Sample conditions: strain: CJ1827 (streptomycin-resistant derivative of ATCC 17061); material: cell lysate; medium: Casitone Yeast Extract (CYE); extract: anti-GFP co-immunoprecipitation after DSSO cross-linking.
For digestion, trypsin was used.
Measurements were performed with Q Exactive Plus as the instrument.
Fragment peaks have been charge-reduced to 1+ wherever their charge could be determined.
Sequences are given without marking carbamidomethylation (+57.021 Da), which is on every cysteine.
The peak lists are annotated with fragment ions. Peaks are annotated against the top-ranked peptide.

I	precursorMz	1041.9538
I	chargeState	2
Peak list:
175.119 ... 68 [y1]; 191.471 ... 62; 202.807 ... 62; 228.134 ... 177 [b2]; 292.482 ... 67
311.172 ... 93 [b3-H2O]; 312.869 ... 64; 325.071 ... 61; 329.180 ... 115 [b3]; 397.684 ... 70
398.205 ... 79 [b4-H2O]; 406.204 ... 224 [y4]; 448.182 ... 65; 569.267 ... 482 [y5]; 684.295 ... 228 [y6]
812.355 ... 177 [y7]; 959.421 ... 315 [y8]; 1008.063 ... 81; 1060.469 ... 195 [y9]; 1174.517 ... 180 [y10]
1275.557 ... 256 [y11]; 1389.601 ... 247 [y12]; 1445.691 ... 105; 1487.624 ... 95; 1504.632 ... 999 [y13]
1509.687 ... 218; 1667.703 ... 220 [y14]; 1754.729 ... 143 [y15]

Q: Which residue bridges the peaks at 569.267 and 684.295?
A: Gap of 115.028 observed, consistent with residue mass 115.027 for aspartate (D).

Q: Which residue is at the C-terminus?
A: Residue: arginine (R).

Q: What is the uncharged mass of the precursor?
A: Computed: 2081.893 Da. Method: (m/z − 1.00728) × 2.

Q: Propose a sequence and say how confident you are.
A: LNTSYN(deam)NTNTFQDYGSSR (highly likely, 95%)